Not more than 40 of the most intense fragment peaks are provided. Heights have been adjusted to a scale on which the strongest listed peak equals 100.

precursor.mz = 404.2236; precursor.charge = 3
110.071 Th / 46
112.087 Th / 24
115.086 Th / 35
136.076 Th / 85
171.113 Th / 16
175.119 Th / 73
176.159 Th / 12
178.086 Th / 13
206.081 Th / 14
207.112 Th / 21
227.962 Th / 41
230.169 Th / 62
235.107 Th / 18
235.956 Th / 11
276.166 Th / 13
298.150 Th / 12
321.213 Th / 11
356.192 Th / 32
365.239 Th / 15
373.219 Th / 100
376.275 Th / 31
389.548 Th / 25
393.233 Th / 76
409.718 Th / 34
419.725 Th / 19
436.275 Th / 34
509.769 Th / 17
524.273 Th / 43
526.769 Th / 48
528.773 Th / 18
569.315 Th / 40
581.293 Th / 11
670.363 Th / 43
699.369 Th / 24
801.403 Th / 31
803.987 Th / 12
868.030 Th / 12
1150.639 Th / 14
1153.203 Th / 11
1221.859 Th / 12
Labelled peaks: 112.087 -> imm. R-NH3 | 136.076 -> imm. Y | 175.119 -> y1 | 230.169 -> cleaved tag | 276.166 -> y2 | 356.192 -> y3-NH3 | 365.239 -> a1 | 373.219 -> y3 | 393.233 -> b1 | 409.718 -> y7^2 | 419.725 -> b5^2 | 509.769 -> b7-H2O^2 | 524.273 -> b2 | 569.315 -> y5-NH3 | 670.363 -> y6-NH3 | 801.403 -> y7-NH3
Ranking:
1. (tmt)-YMTGRPTR: secure
PTMs: a TMT 6/10/11-plex tag on the N-terminus | Formula: C49[13C]4H88N15[15N]O14S | Calculated monoisotopic mass: 1209.6491 Da | Precursor error: -0.1 ppm | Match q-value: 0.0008 | From protein: Cytosol aminopeptidase (S-Lap4, Q95R35) | Protein positions: 501-508 | Measured neutral mass: 1209.649 Da | Residues the ladder does not order: T3-R5

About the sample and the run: Organism: Drosophila melanogaster. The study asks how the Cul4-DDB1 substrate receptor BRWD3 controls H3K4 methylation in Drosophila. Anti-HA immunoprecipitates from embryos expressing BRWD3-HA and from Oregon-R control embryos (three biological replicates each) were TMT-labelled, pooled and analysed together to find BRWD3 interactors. The sample: material: embryos; time: 18-24 h after egg laying; extract: anti-HA immunoprecipitation; mixed conditions: BRWD3-HA IP and Oregon-R control IP, 3 replicates each. Enzyme: trypsin. Fragmentation by HCD; spectra measured on Orbitrap Fusion.